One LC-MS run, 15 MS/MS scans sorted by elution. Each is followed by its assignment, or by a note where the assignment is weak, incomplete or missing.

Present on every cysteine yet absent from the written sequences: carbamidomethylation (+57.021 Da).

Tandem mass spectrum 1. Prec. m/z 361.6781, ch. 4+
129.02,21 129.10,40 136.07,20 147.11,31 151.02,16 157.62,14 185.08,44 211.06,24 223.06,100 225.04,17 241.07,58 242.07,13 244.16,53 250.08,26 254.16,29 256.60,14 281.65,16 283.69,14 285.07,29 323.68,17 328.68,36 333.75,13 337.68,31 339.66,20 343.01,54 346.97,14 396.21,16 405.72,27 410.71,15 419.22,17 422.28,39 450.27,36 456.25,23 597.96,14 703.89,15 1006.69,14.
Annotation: no ion series assigned
Candidates: unassigned

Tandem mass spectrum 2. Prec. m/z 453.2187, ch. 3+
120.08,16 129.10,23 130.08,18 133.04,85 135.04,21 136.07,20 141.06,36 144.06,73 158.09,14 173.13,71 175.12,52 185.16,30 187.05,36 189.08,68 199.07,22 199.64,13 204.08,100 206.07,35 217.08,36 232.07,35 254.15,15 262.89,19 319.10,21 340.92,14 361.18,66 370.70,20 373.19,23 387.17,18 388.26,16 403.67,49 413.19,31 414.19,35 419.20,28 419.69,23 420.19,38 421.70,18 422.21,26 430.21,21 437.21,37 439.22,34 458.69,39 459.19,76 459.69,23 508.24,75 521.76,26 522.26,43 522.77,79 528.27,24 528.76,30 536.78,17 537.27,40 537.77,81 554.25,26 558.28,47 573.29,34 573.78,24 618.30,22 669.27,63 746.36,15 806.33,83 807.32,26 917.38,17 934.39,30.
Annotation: no ion series assigned
Candidates: unidentified

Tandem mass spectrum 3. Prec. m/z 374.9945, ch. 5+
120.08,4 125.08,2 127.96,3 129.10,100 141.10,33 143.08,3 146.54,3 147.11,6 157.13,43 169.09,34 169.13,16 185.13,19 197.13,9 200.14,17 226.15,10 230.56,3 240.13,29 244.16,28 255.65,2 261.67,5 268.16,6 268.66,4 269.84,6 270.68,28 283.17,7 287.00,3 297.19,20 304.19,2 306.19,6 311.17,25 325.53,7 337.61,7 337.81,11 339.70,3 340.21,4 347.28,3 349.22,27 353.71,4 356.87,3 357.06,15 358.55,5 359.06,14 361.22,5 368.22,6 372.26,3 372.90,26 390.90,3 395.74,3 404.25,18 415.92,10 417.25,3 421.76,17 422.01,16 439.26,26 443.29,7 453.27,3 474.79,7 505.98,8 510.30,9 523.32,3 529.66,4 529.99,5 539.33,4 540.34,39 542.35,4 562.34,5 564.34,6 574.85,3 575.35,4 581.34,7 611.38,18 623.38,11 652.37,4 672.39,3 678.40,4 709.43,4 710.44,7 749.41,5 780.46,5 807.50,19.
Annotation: no ion series assigned
Candidates: not identified

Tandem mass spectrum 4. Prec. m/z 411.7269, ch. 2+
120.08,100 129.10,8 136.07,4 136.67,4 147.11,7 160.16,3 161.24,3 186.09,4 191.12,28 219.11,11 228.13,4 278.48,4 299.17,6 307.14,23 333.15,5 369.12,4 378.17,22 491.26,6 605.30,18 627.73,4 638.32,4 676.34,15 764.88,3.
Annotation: no ion series assigned
Candidates: none found

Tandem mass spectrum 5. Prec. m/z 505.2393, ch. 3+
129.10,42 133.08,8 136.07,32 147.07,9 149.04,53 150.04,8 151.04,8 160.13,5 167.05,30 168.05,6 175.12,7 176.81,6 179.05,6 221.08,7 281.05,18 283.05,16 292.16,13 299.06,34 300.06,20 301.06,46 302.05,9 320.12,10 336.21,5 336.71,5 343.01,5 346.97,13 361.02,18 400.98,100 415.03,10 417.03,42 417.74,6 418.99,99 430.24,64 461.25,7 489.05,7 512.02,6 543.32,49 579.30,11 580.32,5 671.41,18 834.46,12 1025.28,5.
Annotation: no ion series assigned
Candidates: no peptide assigned

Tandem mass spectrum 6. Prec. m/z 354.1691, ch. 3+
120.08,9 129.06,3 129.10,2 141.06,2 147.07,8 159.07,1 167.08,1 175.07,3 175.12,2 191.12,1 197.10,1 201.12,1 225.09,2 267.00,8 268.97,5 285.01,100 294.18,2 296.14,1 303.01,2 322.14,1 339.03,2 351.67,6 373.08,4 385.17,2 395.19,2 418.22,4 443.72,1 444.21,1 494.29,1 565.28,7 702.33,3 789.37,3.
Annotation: 175.12 (y1 +R) | 418.22 (y3 +GW) | 565.28 (y4 +F) | 702.33 (y5 +H) | 351.67 (y5²⁺) | 789.37 (y6 +S) | 395.19 (y6²⁺) | 443.72 (y7²⁺ +P) | 296.14 (y7³⁺) | 175.07 (b2 +SS) | 322.14 (b6²⁺) | 147.07 (a2) | 120.08 (Imm-F)
Candidates:
1) SSPSHFGWR | fairly confident, 95%
Theoretical neutral mass: 1059.4886 Da | Precursor mass error: -3.0 ppm

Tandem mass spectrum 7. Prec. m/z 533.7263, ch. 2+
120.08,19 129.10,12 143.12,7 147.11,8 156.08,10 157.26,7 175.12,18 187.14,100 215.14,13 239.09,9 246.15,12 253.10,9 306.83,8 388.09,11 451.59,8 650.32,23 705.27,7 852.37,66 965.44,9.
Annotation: no ion series assigned
Candidates: none found

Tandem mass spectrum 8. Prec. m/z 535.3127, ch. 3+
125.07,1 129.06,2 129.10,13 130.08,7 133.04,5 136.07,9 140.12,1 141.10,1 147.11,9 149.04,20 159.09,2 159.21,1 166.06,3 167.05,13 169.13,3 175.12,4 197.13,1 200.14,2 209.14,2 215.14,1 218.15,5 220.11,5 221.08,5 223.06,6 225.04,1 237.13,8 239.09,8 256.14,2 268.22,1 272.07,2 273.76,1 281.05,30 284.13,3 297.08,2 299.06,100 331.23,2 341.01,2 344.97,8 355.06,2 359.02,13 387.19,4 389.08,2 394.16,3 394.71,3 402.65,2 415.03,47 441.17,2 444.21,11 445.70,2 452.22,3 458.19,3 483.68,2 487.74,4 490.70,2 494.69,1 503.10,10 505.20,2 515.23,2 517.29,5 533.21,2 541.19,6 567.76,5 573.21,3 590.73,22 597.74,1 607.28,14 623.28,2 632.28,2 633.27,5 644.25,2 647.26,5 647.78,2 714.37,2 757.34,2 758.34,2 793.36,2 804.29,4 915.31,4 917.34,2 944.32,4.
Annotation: no ion series assigned
Candidates: unknown

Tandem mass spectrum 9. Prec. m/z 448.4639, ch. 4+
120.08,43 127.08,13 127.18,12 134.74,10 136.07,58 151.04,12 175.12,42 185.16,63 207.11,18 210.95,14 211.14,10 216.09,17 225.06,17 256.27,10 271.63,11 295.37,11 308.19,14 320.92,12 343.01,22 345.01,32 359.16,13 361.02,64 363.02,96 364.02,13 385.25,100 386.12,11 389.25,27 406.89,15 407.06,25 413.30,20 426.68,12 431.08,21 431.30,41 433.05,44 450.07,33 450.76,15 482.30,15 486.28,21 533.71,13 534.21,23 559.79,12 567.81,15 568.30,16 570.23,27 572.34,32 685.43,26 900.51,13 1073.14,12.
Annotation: no ion series assigned
Candidates: no confident match

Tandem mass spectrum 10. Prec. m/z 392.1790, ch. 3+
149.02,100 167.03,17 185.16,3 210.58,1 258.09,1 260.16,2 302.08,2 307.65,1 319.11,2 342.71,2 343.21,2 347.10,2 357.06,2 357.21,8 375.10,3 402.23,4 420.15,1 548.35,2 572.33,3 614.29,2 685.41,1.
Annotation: no ion series assigned
Candidates: no peptide assigned

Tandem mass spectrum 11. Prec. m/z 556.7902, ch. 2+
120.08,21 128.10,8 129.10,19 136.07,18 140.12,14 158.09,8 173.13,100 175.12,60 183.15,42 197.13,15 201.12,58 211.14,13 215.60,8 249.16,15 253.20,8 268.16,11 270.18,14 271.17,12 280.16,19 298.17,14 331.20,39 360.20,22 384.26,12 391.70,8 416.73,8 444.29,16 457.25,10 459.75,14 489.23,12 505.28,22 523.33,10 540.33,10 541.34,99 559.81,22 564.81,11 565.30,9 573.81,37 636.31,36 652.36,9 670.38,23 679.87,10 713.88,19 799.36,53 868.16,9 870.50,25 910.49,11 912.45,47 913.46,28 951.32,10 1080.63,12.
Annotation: 175.12 (y1 +R) | 360.20 (y3 +GQ) | 489.23 (y4 +E) | 636.31 (y5 +F) | 799.36 (y6 +Y) | 912.45 (y7 +I) | 201.12 (b2 +SI) | 158.09 (y1-NH3) | 173.13 (a2) | 120.08 (Imm-F) | 136.07 (Imm-Y)
Candidates:
1) SIIYFEGQR | fairly confident, 95%
Theoretical neutral mass: 1111.5662 Da | Precursor mass error: -0.3 ppm

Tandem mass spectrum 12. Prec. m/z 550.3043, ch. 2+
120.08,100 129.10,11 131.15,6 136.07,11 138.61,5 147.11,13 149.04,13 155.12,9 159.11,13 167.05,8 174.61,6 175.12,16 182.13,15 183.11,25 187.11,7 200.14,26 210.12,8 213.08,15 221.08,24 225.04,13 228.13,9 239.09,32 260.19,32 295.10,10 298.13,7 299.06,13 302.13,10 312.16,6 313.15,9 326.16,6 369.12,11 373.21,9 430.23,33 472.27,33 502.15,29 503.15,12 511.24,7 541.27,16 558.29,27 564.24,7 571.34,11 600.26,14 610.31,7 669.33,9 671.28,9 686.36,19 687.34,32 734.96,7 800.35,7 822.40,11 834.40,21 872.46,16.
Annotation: 147.11 (y1 +K) | 260.19 (y2 +I) | 472.27 (y4 +PD) | 571.34 (y5 +V) | 686.36 (y6 +D) | 872.46 (y8 +SV) | 228.13 (b2 +QV) | 129.10 (y1-H2O) | 210.12 (b2-H2O) | 298.13 (b3-NH3) | 511.24 (b5-H2O) | 610.31 (b6-H2O) | 200.14 (a2) | 302.13 (internal SVD) | 326.16 (internal PDI)
Candidates:
1) QVSVDVPDIK | confident, 98%
Theoretical neutral mass: 1098.5921 Da | Precursor mass error: +1.8 ppm

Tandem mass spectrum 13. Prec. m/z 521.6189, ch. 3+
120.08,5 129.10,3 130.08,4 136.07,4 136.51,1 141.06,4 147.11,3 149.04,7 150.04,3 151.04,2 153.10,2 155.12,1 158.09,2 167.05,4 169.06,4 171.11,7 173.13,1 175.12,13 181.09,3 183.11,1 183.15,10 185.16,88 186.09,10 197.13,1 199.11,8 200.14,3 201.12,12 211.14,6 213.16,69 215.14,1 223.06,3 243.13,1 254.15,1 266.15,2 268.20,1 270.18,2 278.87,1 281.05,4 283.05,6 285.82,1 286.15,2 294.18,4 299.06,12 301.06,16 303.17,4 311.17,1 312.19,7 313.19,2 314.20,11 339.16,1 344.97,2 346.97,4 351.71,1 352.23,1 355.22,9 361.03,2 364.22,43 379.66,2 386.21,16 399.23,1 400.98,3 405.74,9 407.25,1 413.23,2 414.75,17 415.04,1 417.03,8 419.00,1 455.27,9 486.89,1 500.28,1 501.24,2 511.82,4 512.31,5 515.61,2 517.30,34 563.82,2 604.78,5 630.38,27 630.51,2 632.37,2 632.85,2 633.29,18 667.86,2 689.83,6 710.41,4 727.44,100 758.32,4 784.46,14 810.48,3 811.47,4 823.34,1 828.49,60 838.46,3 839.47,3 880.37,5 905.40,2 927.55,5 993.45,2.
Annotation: no ion series assigned
Candidates: no confident match

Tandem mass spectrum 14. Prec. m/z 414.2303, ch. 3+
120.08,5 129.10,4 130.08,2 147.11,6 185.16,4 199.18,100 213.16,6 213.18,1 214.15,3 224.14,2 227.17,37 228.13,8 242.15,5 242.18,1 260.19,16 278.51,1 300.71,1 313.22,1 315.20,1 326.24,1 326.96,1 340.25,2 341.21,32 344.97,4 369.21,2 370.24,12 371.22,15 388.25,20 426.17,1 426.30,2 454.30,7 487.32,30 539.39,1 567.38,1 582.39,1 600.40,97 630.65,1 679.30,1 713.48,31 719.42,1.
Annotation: no ion series assigned
Candidates: unidentified

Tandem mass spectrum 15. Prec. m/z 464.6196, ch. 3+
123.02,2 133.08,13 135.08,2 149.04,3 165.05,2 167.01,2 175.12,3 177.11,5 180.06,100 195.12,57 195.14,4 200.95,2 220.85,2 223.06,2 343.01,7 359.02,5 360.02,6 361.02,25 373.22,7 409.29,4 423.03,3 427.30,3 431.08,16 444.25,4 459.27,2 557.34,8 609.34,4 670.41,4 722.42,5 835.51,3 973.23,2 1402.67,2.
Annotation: 175.12 (y1 +R) | 373.22 (y3 +PT) | 444.25 (y4 +A) | 557.34 (y5 +L) | 670.41 (y6 +I) | 609.34 (b6) | 722.42 (b7 +L) | 835.51 (b8 +I)
Candidates:
1) GRNPLALILAPTR | fairly confident, 90%
Theoretical neutral mass: 1390.8409 Da | Precursor mass error: -2.8 ppm

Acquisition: Sample conditions: organism: Nicotiana benthamiana. Proteins were proteolysed with trypsin. For these measurements the instrument was Orbitrap Exploris 480 and fragmentation was done by HCD.